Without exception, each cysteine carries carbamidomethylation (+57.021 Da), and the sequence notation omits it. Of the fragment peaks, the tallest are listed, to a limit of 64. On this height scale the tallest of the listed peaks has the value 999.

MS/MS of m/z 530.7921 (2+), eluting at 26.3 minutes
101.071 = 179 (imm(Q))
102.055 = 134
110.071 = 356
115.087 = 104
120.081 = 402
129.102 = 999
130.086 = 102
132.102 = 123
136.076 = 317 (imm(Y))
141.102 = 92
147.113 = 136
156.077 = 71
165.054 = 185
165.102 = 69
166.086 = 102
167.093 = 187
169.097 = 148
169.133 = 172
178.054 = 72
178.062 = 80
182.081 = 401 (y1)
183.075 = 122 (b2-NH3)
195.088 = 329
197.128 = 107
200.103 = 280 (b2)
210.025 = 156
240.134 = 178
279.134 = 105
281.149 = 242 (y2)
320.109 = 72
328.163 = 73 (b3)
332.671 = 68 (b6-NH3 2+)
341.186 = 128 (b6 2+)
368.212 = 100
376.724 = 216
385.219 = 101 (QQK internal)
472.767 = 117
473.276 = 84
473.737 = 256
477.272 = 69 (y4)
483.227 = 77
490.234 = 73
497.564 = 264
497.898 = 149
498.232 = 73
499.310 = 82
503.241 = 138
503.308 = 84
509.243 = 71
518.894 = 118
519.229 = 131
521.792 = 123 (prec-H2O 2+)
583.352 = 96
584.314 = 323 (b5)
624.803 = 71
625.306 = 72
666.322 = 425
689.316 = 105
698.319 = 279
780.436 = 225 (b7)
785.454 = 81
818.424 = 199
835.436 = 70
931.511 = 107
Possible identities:
1. AQQKQPVVY: 99%
PTMs: none
Elemental formula: C48H77N13O14
Calculated monoisotopic mass: 1059.5713 Da
Source protein: Protein bassoon (BSN, Q9UPA5)
Position in protein: 1743-1751
Organism: Homo sapiens
Observed mass: 1059.570 Da
Termini: one end was not made by the enzyme
Stretches of unproven order: A1-Q2, K4-Q5

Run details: The biological material was derived from Homo sapiens. Sarkosyl-insoluble filaments, HFIP disassembly, urea, reduction/alkylation, chymotrypsin digestion, STAGE-tip fractionation (5-60% MeCN), nanoLC C18, Q Exactive Plus, DDA top15. Protease used: chymotrypsin. Instrument = Q Exactive Plus; fragmentation = HCD.